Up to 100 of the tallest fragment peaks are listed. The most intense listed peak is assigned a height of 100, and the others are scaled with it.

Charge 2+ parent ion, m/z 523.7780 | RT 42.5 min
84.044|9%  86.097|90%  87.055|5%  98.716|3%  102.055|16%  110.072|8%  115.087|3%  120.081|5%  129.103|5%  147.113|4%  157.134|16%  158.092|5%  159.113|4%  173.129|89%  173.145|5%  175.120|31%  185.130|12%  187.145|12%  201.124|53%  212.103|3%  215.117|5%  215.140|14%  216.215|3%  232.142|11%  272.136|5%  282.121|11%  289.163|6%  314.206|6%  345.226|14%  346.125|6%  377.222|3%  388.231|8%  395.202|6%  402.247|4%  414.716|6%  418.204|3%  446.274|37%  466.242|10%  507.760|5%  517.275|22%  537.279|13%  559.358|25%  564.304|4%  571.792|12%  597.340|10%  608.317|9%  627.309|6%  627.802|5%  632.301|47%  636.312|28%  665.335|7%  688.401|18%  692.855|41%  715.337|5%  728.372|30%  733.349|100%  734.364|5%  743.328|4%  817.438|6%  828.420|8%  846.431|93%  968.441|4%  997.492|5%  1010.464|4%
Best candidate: SLLTDEVNR
ID confidence: 99%
Also possible: none
PTMs: none
Calculated monoisotopic mass: 1045.5404 Da
Explained intensity: 61%
Bonds covered: 7 of 8
Protein: Guanylate-binding protein, N-terminal domain-containing protein (TGME49_304990, A0A125YQM6)
Residues: 794-802
Neutral mass: 1045.541 Da
Matched peaks: 84.04 (immonium E-H2O), 86.10 (immonium L/I), 87.06 (immonium N), 102.06 (immonium E), 158.09 (y1-NH3), 173.13 (a2), 175.12 (y1), 187.15 (internal LT-CO), 201.12 (b2), 215.14 (internal LT), 272.14 (y2-NH3), 289.16 (y2), 314.21 (b3), 346.13 (internal TDE), 388.23 (y3), 414.72 (y7-H2O++), 517.28 (y4), 632.30 (y5), 715.34 (y6-H2O), 733.35 (y6), 828.42 (y7-H2O), 846.43 (y7)

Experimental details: Sampled organism(s): Toxoplasma gondii ME49. The sample: strain: ME49; extract: in-gel tryptic digest. Protein cleavage by trypsin. Spectra from Orbitrap Eclipse.